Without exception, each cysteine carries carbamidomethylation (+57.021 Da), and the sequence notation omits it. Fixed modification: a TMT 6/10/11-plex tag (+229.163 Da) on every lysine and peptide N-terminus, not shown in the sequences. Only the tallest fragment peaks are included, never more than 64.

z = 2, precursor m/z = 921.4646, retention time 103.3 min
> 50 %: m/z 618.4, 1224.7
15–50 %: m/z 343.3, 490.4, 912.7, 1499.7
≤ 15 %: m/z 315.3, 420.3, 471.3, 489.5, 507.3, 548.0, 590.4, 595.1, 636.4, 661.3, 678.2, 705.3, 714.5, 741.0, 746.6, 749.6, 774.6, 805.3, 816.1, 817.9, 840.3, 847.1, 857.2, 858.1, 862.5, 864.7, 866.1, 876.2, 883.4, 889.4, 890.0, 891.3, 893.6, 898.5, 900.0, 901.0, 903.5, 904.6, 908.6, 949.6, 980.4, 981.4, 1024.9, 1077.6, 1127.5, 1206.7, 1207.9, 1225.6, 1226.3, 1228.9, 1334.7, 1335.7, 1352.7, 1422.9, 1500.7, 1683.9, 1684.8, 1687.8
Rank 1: IFQPFSQESEGSTR
Match probability: 99%
Other candidates: nothing close
Modified residues: only the fixed ones; Precursor error: -0.6 ppm; Backbone bonds with an ion: 9 of 13; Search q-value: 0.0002; Observed mass: 1840.915 Da; Order not shown by the fragments: S9-E10, G11-R14
Explained peaks:
a1 315.3
b1 343.3
y4 420.3
b2 490.4
a3 590.4
b3 618.4
y6 636.4
b5 862.5
y8 893.6
p-H2O^2 912.7
b6 949.6
y9 980.4
y9+i 981.4
b7 1077.6
y10 1127.5
b8 1206.7
b8+i 1207.9
y11 1224.7
y11+i 1225.6
y12-H2O 1334.7
y12-NH3 1335.7
y12 1352.7
b10 1422.9
y13 1499.7
y13+i 1500.7

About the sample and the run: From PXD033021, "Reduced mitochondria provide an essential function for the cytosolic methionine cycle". Biological source: Paratrimastix pyriformis. Conditions of this sample: material: cells; tmt channels: differential centrifugation subcellular fractions (LOPIT). Digestion protease: trypsin. Acquired on Orbitrap Fusion with CID. Fragment tolerance: 0.5 m/z.